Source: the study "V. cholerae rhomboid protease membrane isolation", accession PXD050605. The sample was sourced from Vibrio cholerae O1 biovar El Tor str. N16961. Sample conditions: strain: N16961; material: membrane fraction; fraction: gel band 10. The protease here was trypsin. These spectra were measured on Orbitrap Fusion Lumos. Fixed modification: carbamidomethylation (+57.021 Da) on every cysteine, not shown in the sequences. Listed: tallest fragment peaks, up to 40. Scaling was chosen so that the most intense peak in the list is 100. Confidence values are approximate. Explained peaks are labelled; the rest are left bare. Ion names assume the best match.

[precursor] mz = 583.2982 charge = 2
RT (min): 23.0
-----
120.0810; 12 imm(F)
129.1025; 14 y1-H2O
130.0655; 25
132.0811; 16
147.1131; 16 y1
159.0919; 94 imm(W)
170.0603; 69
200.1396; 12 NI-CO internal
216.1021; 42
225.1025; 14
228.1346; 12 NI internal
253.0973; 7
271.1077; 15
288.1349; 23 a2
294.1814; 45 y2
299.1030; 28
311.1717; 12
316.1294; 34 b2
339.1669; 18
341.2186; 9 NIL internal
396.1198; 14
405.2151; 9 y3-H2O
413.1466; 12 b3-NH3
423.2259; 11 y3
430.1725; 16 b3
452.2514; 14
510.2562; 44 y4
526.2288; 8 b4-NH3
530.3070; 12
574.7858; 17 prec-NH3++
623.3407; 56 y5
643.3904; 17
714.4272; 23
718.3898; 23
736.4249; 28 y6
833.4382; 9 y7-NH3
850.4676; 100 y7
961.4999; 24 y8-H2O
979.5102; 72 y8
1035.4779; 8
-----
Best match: WENILSEFK
Assignment confidence: 99%
Monoisotopic mass: 1164.5815 Da
Error: +0.3 ppm
Residues the ladder does not order: none